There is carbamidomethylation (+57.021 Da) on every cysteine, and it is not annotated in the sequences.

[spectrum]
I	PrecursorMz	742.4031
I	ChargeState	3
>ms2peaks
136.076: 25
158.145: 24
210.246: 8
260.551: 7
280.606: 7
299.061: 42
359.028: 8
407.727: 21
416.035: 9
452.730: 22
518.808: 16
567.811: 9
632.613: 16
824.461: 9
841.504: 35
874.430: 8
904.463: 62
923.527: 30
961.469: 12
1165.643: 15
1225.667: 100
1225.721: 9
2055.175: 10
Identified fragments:
y9+: 904.463
y9++: 452.730
y10+ +G: 961.469
b8+: 824.461
b9+ +V: 923.527
b10++ +L: 518.808
b11+ +E: 1165.643
Best match: AALRPTDVVLEVGPGTGNMTVK
Est. probability: 90%
Chemical formula: C96H165N27O31S; Calculated mass: 2224.1886 Da; Error: -0.5 ppm; Bonds covered: 6 of 21; Protein match: Dimethyladenosine transferase (DIMT1, Q9UNQ2); Position in protein: 52-73; Species: Homo sapiens; Observed mass: 2224.187 Da; Stretches of unproven order: A1-V8, P14-K22

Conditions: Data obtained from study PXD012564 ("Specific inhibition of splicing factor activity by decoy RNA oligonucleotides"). The origin of the sample is Homo sapiens. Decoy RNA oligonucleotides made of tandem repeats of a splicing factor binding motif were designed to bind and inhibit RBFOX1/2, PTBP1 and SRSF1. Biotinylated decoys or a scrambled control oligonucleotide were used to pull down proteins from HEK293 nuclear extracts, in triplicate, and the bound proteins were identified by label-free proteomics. Sample details: strain: HEK293; material: nuclear extract; extract: biotinylated RNA oligonucleotide pull-down. Digest: trypsin. MS instrument: Q Exactive. Charge deconvolution was applied to those fragments whose charge was readable.